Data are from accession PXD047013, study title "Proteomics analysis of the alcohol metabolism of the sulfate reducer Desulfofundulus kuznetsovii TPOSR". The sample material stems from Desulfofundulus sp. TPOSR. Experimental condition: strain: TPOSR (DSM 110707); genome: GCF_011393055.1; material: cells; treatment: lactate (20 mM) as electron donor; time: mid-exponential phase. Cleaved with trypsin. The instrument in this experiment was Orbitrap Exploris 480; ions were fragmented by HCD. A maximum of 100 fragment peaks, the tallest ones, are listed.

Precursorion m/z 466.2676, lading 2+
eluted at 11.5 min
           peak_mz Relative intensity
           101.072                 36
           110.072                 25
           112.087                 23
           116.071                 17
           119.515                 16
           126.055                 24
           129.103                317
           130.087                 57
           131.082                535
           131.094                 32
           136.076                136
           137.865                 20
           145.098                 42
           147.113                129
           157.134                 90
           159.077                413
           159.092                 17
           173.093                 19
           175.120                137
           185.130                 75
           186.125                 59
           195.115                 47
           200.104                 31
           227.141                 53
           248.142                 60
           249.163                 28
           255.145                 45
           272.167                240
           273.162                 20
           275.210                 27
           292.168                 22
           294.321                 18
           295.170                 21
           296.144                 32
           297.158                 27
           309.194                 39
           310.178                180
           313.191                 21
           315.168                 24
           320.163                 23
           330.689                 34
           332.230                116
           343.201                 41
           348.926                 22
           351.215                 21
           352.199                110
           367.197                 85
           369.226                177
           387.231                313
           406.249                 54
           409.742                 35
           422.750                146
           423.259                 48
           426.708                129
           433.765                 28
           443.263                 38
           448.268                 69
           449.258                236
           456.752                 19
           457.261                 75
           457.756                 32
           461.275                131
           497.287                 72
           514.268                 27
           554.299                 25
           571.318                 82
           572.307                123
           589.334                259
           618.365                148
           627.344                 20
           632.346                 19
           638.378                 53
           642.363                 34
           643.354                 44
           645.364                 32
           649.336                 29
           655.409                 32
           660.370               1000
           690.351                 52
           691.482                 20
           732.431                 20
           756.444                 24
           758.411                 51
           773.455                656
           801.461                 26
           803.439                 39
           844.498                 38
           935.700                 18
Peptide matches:
  SALAQEGKK 99%
Precursor error: +7.7 ppm
Matched intensity: 62%
Peptide ends: one end was not made by the enzyme
Order not shown by the fragments: none
Labelled peaks: 660.37 y6; 773.46 y7; 131.08 a2; 159.08 b2; 129.10 y1-H2O; 387.23 y7^2; 589.33 y5; 422.75 y8^2; 461.28 y4; 147.11 y1; 572.31 y5-NH3; 332.23 y3; 157.13 internal AL-CO; 571.32 y5-H2O; 185.13 internal AL; 457.26 precursor-H2O^2; 186.13 internal GK; 130.09 y1-NH3; 343.20 b4; 443.26 y4-H2O; 844.50 y8; 101.07 Q immonium; 642.36 y6-H2O; 330.69 y6^2; 457.76 precursor-NH3^2; 200.10 internal AQ; 297.16 internal EGK-H2O; 275.21 y2; 315.17 internal EGK; 313.19 internal LAQ; 295.17 y5^2